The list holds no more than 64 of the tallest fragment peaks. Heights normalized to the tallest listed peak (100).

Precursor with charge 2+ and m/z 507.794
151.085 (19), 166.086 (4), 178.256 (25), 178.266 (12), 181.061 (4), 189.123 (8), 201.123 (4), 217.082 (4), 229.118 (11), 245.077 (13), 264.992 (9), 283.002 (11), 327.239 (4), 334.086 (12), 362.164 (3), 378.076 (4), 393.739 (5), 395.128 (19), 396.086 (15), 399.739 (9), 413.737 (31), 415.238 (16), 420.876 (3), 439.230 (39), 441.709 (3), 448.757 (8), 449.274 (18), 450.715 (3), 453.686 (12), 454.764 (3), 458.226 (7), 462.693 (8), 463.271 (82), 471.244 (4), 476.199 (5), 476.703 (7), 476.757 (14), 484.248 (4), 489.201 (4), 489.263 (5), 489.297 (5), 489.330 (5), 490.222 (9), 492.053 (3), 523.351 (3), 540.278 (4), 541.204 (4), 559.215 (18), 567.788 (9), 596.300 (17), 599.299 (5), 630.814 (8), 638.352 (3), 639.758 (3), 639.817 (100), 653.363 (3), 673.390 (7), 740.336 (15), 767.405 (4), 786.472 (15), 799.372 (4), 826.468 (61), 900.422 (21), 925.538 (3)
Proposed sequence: VEIEQKVVA
Posterior probability: 99%
Modifications: none
Theoretical neutral mass: 1013.5757 Da
Share of listed intensity explained: 30%
Protein's organism: Homo sapiens
Neutral mass: 1013.573 Da
Order not fixed by the main ion series: V1-E2, K6-V7
Fragment assignments: {"463.271": "b8 2+", "826.468": "b7", "413.737": "b7 2+", "786.472": "y7", "229.118": "b2", "189.123": "y2", "673.390": "y6", "599.299": "b5", "393.739": "y7 2+", "201.123": "a2", "471.244": "b4", "327.239": "internal KVV", "925.538": "b8"}

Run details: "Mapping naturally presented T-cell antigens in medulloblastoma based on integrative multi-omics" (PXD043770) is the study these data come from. In terms of species, the sample is from Homo sapiens. No enzymatic digestion preceded the measurement of these peptides. The fragmentation method was CID, and the measurements were made on Orbitrap Fusion Lumos.